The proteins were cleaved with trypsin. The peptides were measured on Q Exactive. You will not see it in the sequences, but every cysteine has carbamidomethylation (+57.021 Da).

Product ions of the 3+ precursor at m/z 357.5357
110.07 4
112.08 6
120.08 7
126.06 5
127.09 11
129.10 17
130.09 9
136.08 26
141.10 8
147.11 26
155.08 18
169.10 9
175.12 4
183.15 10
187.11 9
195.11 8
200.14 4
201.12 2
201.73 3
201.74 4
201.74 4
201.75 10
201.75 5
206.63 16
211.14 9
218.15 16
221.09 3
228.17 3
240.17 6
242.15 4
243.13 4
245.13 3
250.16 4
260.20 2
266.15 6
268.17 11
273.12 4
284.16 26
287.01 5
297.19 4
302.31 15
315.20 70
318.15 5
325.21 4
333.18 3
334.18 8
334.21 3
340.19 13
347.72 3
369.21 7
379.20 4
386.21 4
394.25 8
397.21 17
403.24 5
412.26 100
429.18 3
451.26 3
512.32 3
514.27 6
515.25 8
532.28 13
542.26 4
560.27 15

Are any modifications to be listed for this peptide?
No, there is none to report.

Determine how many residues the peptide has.
10 residues.

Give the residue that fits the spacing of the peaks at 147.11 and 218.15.
That is a gap of 71.04, so it matches alanine (A) (residue mass 71.04).

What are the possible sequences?
GPLEYVPPAK
Probability correct: 99%

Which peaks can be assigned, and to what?
127.09 -> a2, 129.10 -> y1-H2O, 130.09 -> y1-NH3, 136.08 -> immonium Y, 141.10 -> PA-CO internal, 147.11 -> y1, 155.08 -> b2, 169.10 -> PA internal, 183.15 -> PL-CO internal, 195.11 -> PP internal, 200.14 -> y2-H2O, 201.12 -> y2-NH3, 206.63 -> y4^2, 211.14 -> PL internal, 218.15 -> y2, 240.17 -> a3, 243.13 -> LE internal, 250.16 -> b3-H2O, 266.15 -> PPA internal, 268.17 -> b3, 297.19 -> y3-H2O, 315.20 -> y3, 340.19 -> PLE internal, 369.21 -> a4, 379.20 -> b4-H2O, 394.25 -> y4-H2O, 397.21 -> b4, 412.26 -> y4, 532.28 -> a5, 542.26 -> b5-H2O, 560.27 -> b5